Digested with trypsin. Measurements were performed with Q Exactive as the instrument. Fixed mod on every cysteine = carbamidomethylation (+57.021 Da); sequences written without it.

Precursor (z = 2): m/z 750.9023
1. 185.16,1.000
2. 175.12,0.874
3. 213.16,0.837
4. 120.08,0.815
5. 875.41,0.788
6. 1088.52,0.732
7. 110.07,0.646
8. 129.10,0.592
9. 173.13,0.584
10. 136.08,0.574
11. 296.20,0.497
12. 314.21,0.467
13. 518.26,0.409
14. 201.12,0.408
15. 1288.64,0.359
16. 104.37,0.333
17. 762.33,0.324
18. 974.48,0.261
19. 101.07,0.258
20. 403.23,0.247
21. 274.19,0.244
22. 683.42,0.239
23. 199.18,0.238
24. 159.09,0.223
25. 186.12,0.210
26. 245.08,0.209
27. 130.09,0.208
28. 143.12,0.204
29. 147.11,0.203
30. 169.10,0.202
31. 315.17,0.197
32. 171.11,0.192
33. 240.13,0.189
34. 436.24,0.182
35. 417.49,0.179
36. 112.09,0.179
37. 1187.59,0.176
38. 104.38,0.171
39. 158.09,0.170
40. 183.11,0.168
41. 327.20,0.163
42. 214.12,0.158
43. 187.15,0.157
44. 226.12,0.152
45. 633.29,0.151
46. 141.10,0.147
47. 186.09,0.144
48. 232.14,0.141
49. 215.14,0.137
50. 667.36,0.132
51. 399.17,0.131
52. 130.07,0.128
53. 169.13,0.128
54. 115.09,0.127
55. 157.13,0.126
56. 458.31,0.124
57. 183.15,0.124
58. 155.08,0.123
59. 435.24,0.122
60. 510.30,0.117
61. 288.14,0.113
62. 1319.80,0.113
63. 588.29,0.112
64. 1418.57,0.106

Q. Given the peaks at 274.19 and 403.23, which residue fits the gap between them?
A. The gap comes to 129.04. The residue that fits is glutamate (E), residue mass 129.04.

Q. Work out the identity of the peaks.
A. 185.16 -> a2, 175.12 -> y1, 213.16 -> b2, 875.41 -> y7, 1088.52 -> y9, 173.13 -> int(VT-CO), 296.20 -> b3-H2O, 314.21 -> b3, 518.26 -> y4, 201.12 -> int(VT), 1288.64 -> y11, 762.33 -> y6, 974.48 -> y8, 403.23 -> y3, 274.19 -> y2, 186.12 -> int(VN-CO), 245.08 -> int(ED), 315.17 -> int(TVN), 112.09 -> R-NH3 immonium, 1187.59 -> y10, 158.09 -> y1-NH3, 183.11 -> int(VT-H2O), 327.20 -> int(NVL), 214.12 -> int(VN), 633.29 -> y5, 510.30 -> b5-NH3

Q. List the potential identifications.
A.
  LVTVNVLEDDEVR (very strong, 99%)

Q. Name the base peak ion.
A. Assignment for m/z 185.16: a2, i.e. the first 2 residues (LV), charge 1+, minus CO.